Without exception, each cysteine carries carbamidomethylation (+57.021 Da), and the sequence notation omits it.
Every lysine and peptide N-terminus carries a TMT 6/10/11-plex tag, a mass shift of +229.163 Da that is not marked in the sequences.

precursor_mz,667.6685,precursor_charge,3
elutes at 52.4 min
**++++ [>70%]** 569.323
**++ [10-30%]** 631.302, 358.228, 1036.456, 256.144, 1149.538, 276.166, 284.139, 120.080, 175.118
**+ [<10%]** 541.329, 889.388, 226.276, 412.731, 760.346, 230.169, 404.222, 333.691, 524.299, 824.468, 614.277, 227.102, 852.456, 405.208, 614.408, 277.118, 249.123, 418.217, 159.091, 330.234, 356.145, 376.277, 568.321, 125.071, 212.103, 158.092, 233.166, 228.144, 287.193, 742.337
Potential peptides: {"GAPNPWLFEEPEETR": "99%"}
Molecular formula: C88[13C]4H134N21[15N]O28
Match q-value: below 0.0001
Taxon: Homo sapiens
Precursor neutral mass: 1999.984 Da
Residues the ladder does not order: P3-N4, P5-W6, P11-E12
Annotation: [(175.118, "y1"), (276.166, "y2"), (405.208, "y3"), (631.302, "y5"), (760.346, "y6"), (889.388, "y7"), (1036.456, "y8"), (1149.538, "y9"), (287.193, "b1"), (358.228, "b2"), (569.323, "b4"), (852.456, "b6"), (158.092, "y1-NH3"), (614.277, "y5-NH3"), (742.337, "y6-H2O"), (330.234, "a2"), (541.329, "a4"), (212.103, "int(PN)"), (227.102, "int(EP)"), (249.123, "int(FE-CO)"), (256.144, "int(PW-CO)"), (277.118, "int(FE)"), (284.139, "int(PW)"), (356.145, "int(EEP)"), (120.080, "immonium F"), (159.091, "immonium W"), (230.169, "tag ion")]

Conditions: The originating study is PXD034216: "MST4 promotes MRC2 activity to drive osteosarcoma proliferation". Taxon: Homo sapiens. Recorded for this sample: strain: SaOS-2; material: osteosarcoma cells; tmt mix: MST4 overexpression and empty vector control, three replicates each. The protein sample was treated with trypsin for digestion. Run on Orbitrap Fusion, fragmented with HCD.